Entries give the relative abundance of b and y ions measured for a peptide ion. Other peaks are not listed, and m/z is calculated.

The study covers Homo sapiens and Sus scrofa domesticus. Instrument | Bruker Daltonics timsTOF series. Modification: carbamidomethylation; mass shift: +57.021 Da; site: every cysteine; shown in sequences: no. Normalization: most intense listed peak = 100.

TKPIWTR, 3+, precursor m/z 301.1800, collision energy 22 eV
276.167	100	y2
327.203	30	b3
462.246	72	y3
575.330	48	y4
672.383	34	y5

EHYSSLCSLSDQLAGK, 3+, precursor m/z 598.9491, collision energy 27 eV
275.171	72	y3
302.622	82	b5²⁺
388.255	96	y4
430.172	94	b3
439.179	58	b7²⁺
516.314	88	y5
517.204	59	b4
582.753	81	b10²⁺
604.236	42	b5
631.341	34	y6
704.296	100	b12²⁺
717.320	67	b6
718.373	67	y7
831.457	92	y8
877.351	59	b7
918.489	54	y9
964.383	48	b8
1077.467	19	b9

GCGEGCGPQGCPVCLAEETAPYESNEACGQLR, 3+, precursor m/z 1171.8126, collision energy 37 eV
416.262	53	y3
633.314	48	y5
678.197	76	b7
704.351	49	y6
712.317	100	y12²⁺
833.393	62	y7
862.881	91	y15²⁺
927.402	93	y16²⁺
947.436	30	y8
1034.468	37	y9
1099.478	56	y19²⁺
1120.360	56	b11
1306.065	72	y23²⁺
1316.482	44	b13
1326.574	8	y11
1423.627	38	y12

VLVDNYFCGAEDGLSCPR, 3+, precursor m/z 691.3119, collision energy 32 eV
427.255	43	b4
432.202	18	y3
467.208	39	y8²⁺
502.727	58	y9²⁺
519.234	100	y4
541.298	39	b5
632.318	73	y5
689.340	72	y6
704.361	53	b6
804.367	61	y7
851.430	24	b7
933.409	32	y8
1061.468	27	y10
1068.482	19	b9
1221.499	5	y11